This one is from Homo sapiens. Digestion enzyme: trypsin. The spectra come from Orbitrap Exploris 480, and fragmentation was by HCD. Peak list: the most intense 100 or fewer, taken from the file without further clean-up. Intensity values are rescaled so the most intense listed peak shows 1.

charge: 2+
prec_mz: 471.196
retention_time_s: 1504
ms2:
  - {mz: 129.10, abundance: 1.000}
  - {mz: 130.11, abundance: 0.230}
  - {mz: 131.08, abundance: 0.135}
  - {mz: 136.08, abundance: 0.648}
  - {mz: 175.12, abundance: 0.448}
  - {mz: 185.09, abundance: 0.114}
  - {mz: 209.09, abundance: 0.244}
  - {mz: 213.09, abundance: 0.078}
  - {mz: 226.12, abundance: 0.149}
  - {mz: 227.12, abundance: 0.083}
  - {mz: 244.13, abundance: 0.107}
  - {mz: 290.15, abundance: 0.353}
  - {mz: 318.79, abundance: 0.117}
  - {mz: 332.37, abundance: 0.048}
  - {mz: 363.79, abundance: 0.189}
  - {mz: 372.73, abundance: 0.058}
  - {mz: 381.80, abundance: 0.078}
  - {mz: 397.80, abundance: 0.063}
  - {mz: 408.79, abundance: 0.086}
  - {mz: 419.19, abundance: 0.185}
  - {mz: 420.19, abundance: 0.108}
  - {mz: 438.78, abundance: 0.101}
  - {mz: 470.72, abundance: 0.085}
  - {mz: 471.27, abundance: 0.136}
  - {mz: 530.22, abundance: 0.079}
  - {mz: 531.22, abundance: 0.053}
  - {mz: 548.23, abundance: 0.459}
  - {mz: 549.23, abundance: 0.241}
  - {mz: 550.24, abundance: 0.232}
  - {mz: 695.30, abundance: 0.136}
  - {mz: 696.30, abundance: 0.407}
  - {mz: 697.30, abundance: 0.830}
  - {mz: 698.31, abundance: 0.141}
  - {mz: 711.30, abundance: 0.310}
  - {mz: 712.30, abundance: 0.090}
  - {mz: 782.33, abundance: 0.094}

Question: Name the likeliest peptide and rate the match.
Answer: ETYEEDR, probability 99%

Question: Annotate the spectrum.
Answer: y1 = 175.12, y2 = 290.15, y3 = 419.19, y4 = 548.23, y5 = 711.30, y4-18 = 530.22, b2-18 = 213.09, immonium Y = 136.08, y3 iso1 = 420.19, y4-18 iso1 = 531.22, y4 iso1 = 549.23, y5 iso1 = 712.30